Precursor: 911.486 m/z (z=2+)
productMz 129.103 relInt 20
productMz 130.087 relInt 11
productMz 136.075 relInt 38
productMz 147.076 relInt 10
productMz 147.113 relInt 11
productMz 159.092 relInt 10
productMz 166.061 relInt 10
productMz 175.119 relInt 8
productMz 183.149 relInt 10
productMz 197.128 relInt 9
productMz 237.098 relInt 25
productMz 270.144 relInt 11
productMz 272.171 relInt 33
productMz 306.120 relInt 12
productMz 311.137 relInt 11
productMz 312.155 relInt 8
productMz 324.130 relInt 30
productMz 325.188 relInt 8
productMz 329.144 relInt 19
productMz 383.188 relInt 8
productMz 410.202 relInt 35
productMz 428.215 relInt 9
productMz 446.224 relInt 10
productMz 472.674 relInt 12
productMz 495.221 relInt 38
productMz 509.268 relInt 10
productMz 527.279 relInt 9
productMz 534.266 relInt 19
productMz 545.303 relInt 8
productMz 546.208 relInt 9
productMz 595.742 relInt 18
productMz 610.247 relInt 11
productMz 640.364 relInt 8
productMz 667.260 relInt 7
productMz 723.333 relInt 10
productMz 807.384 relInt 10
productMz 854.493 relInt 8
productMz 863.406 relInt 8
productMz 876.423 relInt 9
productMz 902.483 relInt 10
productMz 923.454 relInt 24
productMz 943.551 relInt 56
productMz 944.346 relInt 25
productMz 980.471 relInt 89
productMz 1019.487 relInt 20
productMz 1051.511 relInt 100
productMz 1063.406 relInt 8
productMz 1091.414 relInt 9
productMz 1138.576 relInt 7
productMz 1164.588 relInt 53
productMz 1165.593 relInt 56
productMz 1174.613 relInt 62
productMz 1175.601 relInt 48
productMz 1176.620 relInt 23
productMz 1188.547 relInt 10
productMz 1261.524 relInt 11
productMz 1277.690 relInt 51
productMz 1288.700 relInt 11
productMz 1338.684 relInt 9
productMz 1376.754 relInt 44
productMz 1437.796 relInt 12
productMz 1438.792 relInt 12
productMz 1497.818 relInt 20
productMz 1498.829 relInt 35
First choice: GTTSVVIIAGSLLDSC[Carbamidomethyl]TK - confident, 99%
Modifications: carbamidomethylation on C16
Calculated mass: 1820.9554 Da
Share of listed intensity explained: 44%
Backbone bonds with an ion: 10 of 17
From protein: T-complex protein 1 subunit delta (CCT4, P50991)
Location: 105-122
Protein's organism: Homo sapiens
Neutral mass: 1820.957 Da
Order not shown by the fragments: G1-V5, S11-L12, S15-T17
Fragment ions: y1 (147.113), y4 (495.221), y5 (610.247), y6 (723.333), y8 (923.454), y9 (980.471), y10 (1051.511), y11 (1164.588), y12 (1277.690), y13 (1376.754), b5 (446.224), b6 (545.303), y1-H2O (129.103), y1-NH3 (130.087), b4-H2O (329.144), b5-H2O (428.215), b6-H2O (527.279), b7-H2O (640.364), p-H2O++ (902.483), y11 isotope (1165.593)

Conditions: The sample under study is from Homo sapiens. Experimental condition: run type: fraction series; strain: Hep3B; material: cells; health: hepatocellular carcinoma; method: Q Exactive, data-dependent LC-MS/MS; fraction: fraction 10. Fragmentation was carried out by HCD.